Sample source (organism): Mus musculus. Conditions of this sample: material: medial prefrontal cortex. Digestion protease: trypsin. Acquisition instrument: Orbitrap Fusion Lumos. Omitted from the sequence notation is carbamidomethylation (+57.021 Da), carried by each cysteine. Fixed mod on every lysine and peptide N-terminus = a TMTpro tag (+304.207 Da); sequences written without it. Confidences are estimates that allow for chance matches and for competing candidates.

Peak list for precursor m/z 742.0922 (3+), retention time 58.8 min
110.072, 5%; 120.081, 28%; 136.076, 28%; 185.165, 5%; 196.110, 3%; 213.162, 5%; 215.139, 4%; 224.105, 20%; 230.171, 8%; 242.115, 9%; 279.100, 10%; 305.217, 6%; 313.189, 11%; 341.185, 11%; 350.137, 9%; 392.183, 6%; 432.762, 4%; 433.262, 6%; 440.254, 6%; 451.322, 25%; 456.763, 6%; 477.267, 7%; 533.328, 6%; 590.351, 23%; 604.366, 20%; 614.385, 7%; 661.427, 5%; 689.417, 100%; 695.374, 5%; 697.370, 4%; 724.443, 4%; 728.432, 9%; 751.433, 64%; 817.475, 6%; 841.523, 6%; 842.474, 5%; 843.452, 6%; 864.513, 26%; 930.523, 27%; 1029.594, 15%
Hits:
#1 LDAFIYDAAVLNYK - confident, 99%
Modifications: only the fixed ones
Molecular formula: C93[13C]14H164N18[15N]4O28
Bond coverage: 7 of 13
Protein: Glutamate receptor ionotropic, NMDA 2A (Grin2a, P35436)
Protein positions: 725-738
Protein's organism: Mus musculus
Order not shown by the fragments: L1-D2, Y6-L11
Peak identities:
| m/z | ion |
|---|---|
| 451.322 | y1 |
| 614.385 | y2 |
| 728.432 | y3 |
| 533.328 | b2 |
| 604.366 | b3 |
| 751.433 | b4 |
| 864.513 | b5 |
| 350.137 | YDA internal |
| 392.183 | IYD internal |
| 120.081 | immonium F |
| 136.076 | immonium Y |
| 305.217 | intact tag |